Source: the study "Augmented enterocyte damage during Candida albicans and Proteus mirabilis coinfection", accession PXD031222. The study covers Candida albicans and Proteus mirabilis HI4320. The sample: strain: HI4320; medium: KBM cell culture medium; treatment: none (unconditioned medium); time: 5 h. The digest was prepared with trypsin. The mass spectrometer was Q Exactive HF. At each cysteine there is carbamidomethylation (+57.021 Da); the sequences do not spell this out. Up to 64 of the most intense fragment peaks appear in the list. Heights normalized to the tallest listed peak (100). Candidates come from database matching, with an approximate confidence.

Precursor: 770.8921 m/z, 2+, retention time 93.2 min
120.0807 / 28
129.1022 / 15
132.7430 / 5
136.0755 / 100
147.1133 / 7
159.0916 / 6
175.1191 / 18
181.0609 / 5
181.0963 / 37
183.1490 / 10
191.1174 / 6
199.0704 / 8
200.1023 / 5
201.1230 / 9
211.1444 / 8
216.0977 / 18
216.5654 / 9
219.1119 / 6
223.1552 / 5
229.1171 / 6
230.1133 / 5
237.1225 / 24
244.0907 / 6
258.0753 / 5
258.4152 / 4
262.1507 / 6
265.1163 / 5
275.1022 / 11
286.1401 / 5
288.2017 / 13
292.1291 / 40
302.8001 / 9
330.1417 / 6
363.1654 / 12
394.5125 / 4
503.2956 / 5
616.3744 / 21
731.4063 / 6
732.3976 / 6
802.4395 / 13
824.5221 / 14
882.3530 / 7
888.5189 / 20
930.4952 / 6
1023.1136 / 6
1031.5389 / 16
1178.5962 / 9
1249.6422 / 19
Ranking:
#1 YQAFTQADLTNLR (very strong, 99%)
Mods: none; Mass error: +1.0 ppm; Source protein: ADP-L-glycero-D-manno-heptose-6-epimerase (hldD, B4F132); Position in protein: 274-286; Residues whose order the peaks leave open: Y1-Q2, T10-N11
Marked peaks: y(1) at 175.1191, y(2) at 288.2017, y(4) at 503.2956, y(5) at 616.3744, y(6) at 731.4063, y(7) at 802.4395, y(8) at 930.4952, y(9) at 1031.5389, y(10) at 1178.5962, y(11) at 1249.6422, b(2) at 292.1291, b(3) at 363.1654, b(2)-17 at 275.1022, int AF-28 at 191.1174, int QA at 200.1023, int DL-28 at 201.1230, int TN at 216.0977, int AF at 219.1119, int DL at 229.1171, int TQ at 230.1133, imm F at 120.0807, imm Y at 136.0755